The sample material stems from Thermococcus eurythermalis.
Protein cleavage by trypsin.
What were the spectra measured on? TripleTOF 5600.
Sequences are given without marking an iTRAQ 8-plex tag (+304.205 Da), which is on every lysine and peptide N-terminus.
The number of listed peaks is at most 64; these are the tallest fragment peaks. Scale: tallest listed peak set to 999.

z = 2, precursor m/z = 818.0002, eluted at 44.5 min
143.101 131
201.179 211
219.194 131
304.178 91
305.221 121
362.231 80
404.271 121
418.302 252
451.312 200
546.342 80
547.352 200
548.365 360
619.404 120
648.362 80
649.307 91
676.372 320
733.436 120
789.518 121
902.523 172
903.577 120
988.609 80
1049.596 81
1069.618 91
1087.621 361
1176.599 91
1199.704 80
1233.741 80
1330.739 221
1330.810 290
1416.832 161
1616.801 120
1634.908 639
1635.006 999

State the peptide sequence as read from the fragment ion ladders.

The 2+ precursor at m/z 818.0002 corresponds to a neutral mass of 1633.986 Da.

y ions: C-terminus first, starting mass water plus a proton (19.018):
y1 451.312: +432.294 = K(+304.21)
y2 548.365: +97.053 = P
y3 619.404: +71.039 = A
y4 733.436: +114.032 = N
Between the last y ion and the whole peptide (MH+): 901.56 = a stretch that the mass alone does not identify

Beginning at a proton (1.007), read the b ions from the N-terminus:
b1 418.302: +417.295 = L/I with the terminal +304.21
b3 676.372: +258.070 = tentatively E + E
b5 902.523: +226.151 = tentatively L/I + L/I
b7 1087.621: +185.098 = a gap that could be A + N, or G + Q
Spacing between the final b ion and MH+ minus water: 529.36 = a gap that could be K(+304.21) + P

Together the steps give L(258.070 Da)(226.151 Da)NAPK, with each open stretch written as its mass. L = Leu or Ile.

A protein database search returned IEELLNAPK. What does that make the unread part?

258.070: EE, 258.085 by calculation
226.151: LL, 226.168 by calculation
The peptide's calculated mass is 1633.986 Da.

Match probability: 0.99
Fragment matches:
mz,ion
418.302,b1
451.312,y1
548.365,y2
619.404,y3
648.362,a3
676.372,b3
733.436,y4
902.523,b5
1069.618,b7-18
1087.621,b7
1199.704,y8-18